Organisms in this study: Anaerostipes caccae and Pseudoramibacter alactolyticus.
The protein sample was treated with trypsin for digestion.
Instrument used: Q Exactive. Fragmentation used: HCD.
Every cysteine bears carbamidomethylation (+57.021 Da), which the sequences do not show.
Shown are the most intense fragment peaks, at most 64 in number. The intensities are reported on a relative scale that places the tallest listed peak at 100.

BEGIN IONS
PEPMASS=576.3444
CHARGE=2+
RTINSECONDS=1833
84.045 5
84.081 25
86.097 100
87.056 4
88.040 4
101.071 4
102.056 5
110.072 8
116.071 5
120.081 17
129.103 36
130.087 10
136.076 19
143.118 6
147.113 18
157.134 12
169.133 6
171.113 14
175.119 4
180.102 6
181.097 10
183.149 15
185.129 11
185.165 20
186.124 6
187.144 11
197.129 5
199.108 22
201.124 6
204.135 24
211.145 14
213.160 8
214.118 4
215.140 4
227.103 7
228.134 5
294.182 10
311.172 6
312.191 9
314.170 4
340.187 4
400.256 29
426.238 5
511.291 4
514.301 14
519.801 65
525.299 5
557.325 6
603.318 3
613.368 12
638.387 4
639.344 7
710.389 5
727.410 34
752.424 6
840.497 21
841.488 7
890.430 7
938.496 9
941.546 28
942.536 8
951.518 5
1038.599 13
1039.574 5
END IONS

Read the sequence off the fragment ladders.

The 2+ precursor at m/z 576.3444 corresponds to a neutral mass of 1150.674 Da.

y ladder as read from the C-terminus, with water plus a proton (19.018) as the base:
y1 147.113: +128.095 = K
y2 204.135: +57.022 = G
y4 400.256: +196.121 = a gap, perhaps P + V
y5 514.301: +114.045 = N
y6 613.368: +99.067 = V
y7 727.410: +114.042 = N
y8 840.497: +113.087 = L/I
y9 941.546: +101.049 = T
y10 1038.599: +97.053 = P
Interval from the last y ion to the full peptide (MH+): 113.08 = L/I

The b-ion series, read from the N-terminus, with a start of 1.007 (one proton):
b2 211.145: +210.138 = a gap, perhaps L/I + P
b3 312.191: +101.046 = T
b(n) 638.387: +326.196 = a stretch of undetermined residues
b(n) 752.424: +114.037 = N

These singly charged ions give only part of the sequence: LPTLNVN{196.121}GK. Mass does not tell L from I, so L stands for either.

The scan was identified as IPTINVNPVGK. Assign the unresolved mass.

Gap 196.121 -> PV (196.121)
The peptide's calculated mass is 1150.671 Da.

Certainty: 0.99
Peaks accounted for: 86.10 [imm L/I] | 519.80 [y10++] | 129.10 [y1-H2O] | 727.41 [y7] | 400.26 [y4] | 941.55 [y9] | 84.08 [imm K-NH3] | 204.14 [y2] | 199.11 [internal PT] | 840.50 [y8] | 147.11 [y1] | 183.15 [a2] | 171.11 [internal PT-CO] | 514.30 [y5] | 211.15 [b2] | 1038.60 [y10] | 613.37 [y6] | 187.14 [internal TI-CO] | 181.10 [internal PT-H2O] | 294.18 [b3-H2O] | 130.09 [y1-NH3] | 312.19 [b3] | 639.34 [internal PTINVN] | 186.12 [y2-H2O] | 752.42 [b7] | 311.17 [internal VNP] | 169.13 [internal PV-CO] | 197.13 [internal PV] | 228.13 [internal IN] | 426.24 [internal PTIN] | 710.39 [y7-NH3] | 87.06 [imm N] | 214.12 [internal NV] | 638.39 [b6] | 215.14 [internal TI] | 511.29 [y10-NH3++]